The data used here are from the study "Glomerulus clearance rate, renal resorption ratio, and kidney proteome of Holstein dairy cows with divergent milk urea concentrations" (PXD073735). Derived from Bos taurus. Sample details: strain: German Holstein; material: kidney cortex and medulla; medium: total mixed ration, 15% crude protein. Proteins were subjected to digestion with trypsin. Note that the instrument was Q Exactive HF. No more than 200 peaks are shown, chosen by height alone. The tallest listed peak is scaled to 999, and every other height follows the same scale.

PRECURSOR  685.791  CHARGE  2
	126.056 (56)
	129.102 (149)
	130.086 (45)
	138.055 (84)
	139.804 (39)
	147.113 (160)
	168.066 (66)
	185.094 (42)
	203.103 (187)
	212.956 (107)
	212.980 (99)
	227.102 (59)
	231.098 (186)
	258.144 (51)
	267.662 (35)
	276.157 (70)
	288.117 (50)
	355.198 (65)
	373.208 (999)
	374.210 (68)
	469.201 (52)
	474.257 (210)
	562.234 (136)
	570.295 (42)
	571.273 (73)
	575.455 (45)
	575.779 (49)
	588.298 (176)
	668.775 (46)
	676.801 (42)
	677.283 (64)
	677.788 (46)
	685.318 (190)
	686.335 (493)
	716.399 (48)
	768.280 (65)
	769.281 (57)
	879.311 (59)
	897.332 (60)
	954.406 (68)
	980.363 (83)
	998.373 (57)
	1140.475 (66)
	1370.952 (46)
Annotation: {"147.113": "y1 +K", "276.157": "y2 +E", "373.208": "y3 +P", "474.257": "y4 +T", "588.298": "y5 +N", "716.399": "y6 +K", "954.406": "y8 +SC[Trioxidation]", "1140.475": "y10 +GE", "231.098": "b2 +TE", "288.117": "b3 +G", "897.332": "b8", "998.373": "b9 +T", "129.102": "y1-H2O", "130.086": "y1-NH3", "258.144": "y2-H2O", "355.198": "y3-H2O", "570.295": "y5-H2O", "571.273": "y5-NH3", "469.201": "y8-NH3 2+", "562.234": "y10-NH3 2+", "879.311": "b8-H2O", "980.363": "b9-H2O", "203.103": "a2", "677.283": "prec-NH3 2+", "227.102": "int PE", "374.210": "y3 iso1", "677.788": "prec-NH3 2+ iso1"}
Putative peptide: TEGESC[Trioxidation]KNTPEK
ID confidence: high, 85%
Not ruled out: -
Modifications: trioxidation on C6
Calculated monoisotopic mass: 1369.5667 Da
Matched intensity: 68%
Bonds covered: 9 of 11
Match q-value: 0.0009
Protein match: Serotransferrin (TF, Q29443)
Position in protein: 436-447
Species: Bos taurus
Precursor neutral mass: 1369.567 Da
Order taken from the database: T1-E2, S5-C6